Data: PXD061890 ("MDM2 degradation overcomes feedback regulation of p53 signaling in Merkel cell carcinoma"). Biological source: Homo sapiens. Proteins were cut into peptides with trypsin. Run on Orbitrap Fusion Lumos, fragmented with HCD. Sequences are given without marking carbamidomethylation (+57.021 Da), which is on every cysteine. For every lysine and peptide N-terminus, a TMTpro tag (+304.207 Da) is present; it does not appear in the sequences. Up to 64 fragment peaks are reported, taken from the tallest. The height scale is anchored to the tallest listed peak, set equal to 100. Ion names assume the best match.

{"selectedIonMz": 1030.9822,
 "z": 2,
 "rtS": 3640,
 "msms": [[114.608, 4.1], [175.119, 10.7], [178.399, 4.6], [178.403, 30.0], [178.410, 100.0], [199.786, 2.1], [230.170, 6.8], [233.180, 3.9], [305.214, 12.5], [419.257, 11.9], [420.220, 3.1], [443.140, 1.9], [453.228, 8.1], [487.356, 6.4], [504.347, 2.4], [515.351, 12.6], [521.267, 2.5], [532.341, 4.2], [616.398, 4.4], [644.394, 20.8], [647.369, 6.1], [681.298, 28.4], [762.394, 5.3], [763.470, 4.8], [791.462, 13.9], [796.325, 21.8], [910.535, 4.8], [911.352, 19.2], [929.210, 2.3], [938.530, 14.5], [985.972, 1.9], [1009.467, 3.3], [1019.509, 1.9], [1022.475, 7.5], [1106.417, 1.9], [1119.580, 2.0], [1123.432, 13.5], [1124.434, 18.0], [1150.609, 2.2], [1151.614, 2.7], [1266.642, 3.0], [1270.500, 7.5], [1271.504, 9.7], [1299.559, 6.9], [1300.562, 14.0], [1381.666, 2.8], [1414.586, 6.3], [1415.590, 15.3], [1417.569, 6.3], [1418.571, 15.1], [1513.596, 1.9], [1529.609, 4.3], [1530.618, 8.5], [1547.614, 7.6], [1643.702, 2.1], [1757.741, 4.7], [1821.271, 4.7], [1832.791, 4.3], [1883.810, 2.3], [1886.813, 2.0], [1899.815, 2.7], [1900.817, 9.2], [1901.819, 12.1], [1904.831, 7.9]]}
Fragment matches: y6 (681.298); y7 (796.325); b3 (644.394); y8 (911.352); y10 iso1 (1124.434); b5 (938.530); b4 (791.462); y10 (1123.432); b2 (515.351); intact tag (305.214); y1 (175.119); y11 iso1 (1271.504); y11 (1270.500); prec-NH3^2 (1022.475); a2 (487.356); y12 (1417.569); a5 (910.535); a4 (763.470); a3 (616.398); y4 (420.220); b7 iso1 (1151.614); y5 (521.267); b7 (1150.609); internal PDDD (443.140)
Interpretation: PLEFFPDDDCTSSAR 99%
PTMs: only the fixed ones | Molecular formula: C83[13C]7H134N20[15N]2O31S | Calculated mass: 2059.9482 Da | Error: +0.8 ppm | Bond coverage: 10 of 14 | Protein's organism: Homo sapiens | Measured neutral mass: 2059.950 Da | Order not fixed by the main ion series: P1-L2, P6-D7, S12-A14